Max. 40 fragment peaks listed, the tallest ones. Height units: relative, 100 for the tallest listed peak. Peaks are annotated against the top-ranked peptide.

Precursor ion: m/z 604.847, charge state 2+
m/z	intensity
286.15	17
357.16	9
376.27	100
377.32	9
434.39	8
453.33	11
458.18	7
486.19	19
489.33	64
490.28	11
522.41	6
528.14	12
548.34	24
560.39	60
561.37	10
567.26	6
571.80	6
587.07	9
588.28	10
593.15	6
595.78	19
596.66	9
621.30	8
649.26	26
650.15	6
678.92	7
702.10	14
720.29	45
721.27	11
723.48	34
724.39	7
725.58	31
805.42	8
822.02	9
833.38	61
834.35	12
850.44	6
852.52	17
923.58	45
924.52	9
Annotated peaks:
- y(1), 376.27
- y(2), 489.33
- y(3), 560.39
- y(4), 723.48
- y(5), 852.52
- y(6), 923.58
- b(2), 286.15
- b(3), 357.16
- b(4), 486.19
- b(5), 649.26
- b(6), 720.29
- b(7), 833.38
- a(4), 458.18
- a(5), 621.30
- a(7), 805.42
- prec-H2O++, 595.78
- y(1) isotope, 377.32
- y(2) isotope, 490.28
- y(3) isotope, 561.37
- b(5) isotope, 650.15
- b(6) isotope, 721.27
- y(4) isotope, 724.39
- b(7) isotope, 834.35
- y(6) isotope, 924.52
Candidates: {"VWAEYALK(+229.16)": 0.99}
PTMs: a TMT 6/10/11-plex tag on K8
Elemental formula: C56[13C]4H90N11[15N]O14
Monoisotopic mass: 1207.6804 Da
Bond coverage: 6 of 7
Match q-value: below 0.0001
Protein: Pre-mRNA-processing-splicing factor 8 (PRPF8, Q6P2Q9)
Protein positions: 1385-1392
Order not fixed by the main ion series: V1-W2

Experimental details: Taxonomy: Homo sapiens. Sample conditions: strain: SH-SY5Y; material: cell lysate; extract: streptavidin enrichment of probe-labelled proteins. The proteins had been digested by trypsin. Setup: Orbitrap Fusion Lumos, CID. Expect fragment mass errors of up to 0.5 m/z.